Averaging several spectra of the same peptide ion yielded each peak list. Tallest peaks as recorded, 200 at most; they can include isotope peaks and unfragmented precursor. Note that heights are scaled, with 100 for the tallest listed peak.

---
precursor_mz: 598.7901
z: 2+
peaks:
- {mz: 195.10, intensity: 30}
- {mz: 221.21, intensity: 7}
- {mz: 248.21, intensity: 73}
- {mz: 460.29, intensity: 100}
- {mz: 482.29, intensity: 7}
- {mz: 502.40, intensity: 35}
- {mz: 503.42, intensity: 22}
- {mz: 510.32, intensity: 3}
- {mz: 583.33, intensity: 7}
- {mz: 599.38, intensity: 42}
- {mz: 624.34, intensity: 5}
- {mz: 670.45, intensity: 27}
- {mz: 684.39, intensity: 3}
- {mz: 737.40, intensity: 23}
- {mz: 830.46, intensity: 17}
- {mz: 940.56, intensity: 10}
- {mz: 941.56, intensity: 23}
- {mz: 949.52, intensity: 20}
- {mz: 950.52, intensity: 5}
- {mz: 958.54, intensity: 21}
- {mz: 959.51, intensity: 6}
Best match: THQC[Carbamidomethyl]PIPDTK (prob. 0.99)
Mods: carbamidomethylation on C4
Intensity explained: 70%
Ion assignments:
m/z 248.21: y2
m/z 460.29: y4
m/z 670.45: y6
m/z 830.46: y7
m/z 958.54: y8
m/z 624.34: b5
m/z 737.40: b6
m/z 949.52: b8
m/z 940.56: y8-H2O
m/z 941.56: y8-NH3
m/z 221.21: b2-H2O
m/z 510.32: b4-NH3
m/z 950.52: b8 13C
m/z 959.51: y8 13C

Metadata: This one is from Zea mays. Fragmentation = HCD. Fragment masses are of low resolution, good to about 0.5 m/z.